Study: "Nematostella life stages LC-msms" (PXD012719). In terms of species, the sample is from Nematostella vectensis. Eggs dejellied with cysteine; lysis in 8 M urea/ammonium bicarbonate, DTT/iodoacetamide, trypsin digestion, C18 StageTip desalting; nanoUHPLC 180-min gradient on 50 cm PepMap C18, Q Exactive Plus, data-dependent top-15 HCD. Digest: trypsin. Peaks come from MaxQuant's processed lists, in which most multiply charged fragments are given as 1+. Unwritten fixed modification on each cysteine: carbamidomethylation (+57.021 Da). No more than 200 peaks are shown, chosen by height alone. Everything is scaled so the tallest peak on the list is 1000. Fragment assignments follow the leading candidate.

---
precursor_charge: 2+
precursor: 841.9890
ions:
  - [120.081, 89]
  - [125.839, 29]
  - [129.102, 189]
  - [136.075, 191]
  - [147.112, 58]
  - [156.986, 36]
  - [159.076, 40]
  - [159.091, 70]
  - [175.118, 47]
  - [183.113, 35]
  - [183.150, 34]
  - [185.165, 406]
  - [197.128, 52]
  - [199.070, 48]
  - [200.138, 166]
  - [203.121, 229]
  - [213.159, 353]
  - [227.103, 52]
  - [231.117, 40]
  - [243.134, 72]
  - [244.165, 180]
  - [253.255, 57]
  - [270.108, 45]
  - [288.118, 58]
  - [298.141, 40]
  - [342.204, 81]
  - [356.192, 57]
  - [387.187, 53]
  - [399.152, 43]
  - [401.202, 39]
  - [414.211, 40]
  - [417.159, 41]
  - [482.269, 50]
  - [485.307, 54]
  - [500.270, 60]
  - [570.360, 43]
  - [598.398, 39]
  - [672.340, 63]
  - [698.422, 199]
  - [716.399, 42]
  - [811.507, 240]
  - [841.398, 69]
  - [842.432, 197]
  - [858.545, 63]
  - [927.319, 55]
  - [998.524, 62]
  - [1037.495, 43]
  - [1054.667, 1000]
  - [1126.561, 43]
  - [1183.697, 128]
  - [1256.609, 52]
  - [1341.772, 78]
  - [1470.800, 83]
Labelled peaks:
147.112 → y1
244.165 → y2
485.307 → y4
598.398 → y5
858.545 → y7
1054.667 → y9
1183.697 → y10
1341.772 → y12
1470.800 → y13
213.159 → b2
342.204 → b3
500.270 → b5
129.102 → y1-H2O
185.165 → a2
159.076 → SA internal
197.128 → PV internal
227.103 → EP internal
243.134 → LE internal
270.108 → ESA-H2O internal
288.118 → ESA internal
298.141 → AEP internal
401.202 → LESA internal
417.159 → ESAE internal
570.360 → PVFLL internal
698.422 → PVFLLQ internal
120.081 → immonium F
Putative peptide: VLESAEPVFLLQLPK [99%]
Modifications: none | Elemental formula: C80H131N17O22 | Precursor mass error: -1.2 ppm | Explained intensity: 63% | Backbone bonds with an ion: 9 of 14 | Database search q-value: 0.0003 | Organism: Nematostella vectensis | Precursor neutral mass: 1681.963 Da | Residues the ladder does not order: V1-L2, S4-A5, P7-V8, F9-L10, Q12-L13